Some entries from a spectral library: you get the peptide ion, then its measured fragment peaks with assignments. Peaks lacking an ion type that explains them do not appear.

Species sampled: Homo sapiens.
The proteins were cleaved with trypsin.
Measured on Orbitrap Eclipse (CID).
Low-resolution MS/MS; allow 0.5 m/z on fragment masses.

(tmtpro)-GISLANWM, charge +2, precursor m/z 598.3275
319.1 7 y2-NH3+
336.1 18 y2+
450.2 12 y3+
475.4 14 b2+
504.2 7 y4-NH3+
521.2 8 y4+
562.4 9 b3+
675.5 19 b4+
676.6 6 b4+ iso1
721.4 7 y6+
746.5 35 b5+
747.5 5 b5+ iso1
860.5 100 b6+
861.5 16 b6+ iso1
1046.7 4 b7+
Posterior probability: 0.99

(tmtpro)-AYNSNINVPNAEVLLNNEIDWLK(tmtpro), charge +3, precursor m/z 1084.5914
451.4 40 y1+
564.5 23 y2+
750.5 15 y3+
846.1 8 b13++
854.5 7 b5+
865.5 20 y4+
866.6 10 y4+ iso1
902.8 14 b14++
959.3 10 b15++
967.5 16 b6+
978.6 13 y5+
979.5 7 y5+ iso1
1036.8 55 y15++
1063.6 11 b7-H2O+
1064.8 8 b7-H2O+ iso1
1107.7 7 y6+
1137.8 19 b18++
1180.6 100 b8+
1181.7 47 b8+ iso1
1194.4 11 b19++
1335.8 19 y8+
1336.8 14 y8+ iso1
1345.0 38 b21++
1401.5 49 b22++
1430.8 9 y9-H2O+
1448.9 7 y9+
1690.9 7 b13+
1917.0 7 b15+
Posterior probability: 0.99

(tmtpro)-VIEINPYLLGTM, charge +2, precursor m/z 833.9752
290.2 4 y3-H2O+
403.2 6 y4-H2O+
421.3 5 y4+
759.6 100 b4+
776.5 5 y7-H2O+
794.4 10 y7+
795.5 6 y7+ iso1
825.1 41 parent-H2O++
873.5 18 b5+
874.5 7 b5+ iso1
890.5 3 y8-H2O+
908.4 5 y8+
909.6 3 y8+ iso1
1246.7 25 b8+ or y11-NH3+
1359.8 12 b9+
1360.8 5 b9+ iso1
Posterior probability: 0.99

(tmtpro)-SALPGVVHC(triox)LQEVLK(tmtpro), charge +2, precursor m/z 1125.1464
392.3 8 b1+
451.3 34 y1+
463.3 16 b2+
564.5 23 y2+
576.4 67 b3+
663.5 16 y3+
792.5 11 y4+
829.5 26 b6+
920.6 18 y5+
928.6 28 b7+
1033.7 26 y6+
1065.6 25 b8+
1066.7 8 b8+ iso1
1184.7 14 y7+
1216.7 10 b9+
1321.7 29 y8+
1329.7 15 b10+
1420.8 15 y9+
1421.8 8 y9+ iso1
1457.7 10 b11+
1576.9 10 y11+
1586.9 17 b12+
1674.0 100 y12+
1675.0 30 y12+ iso1
1685.9 22 b13+
1787.0 8 y13+
1799.0 28 b14+
1800.0 9 b14+ iso1
Posterior probability: 0.90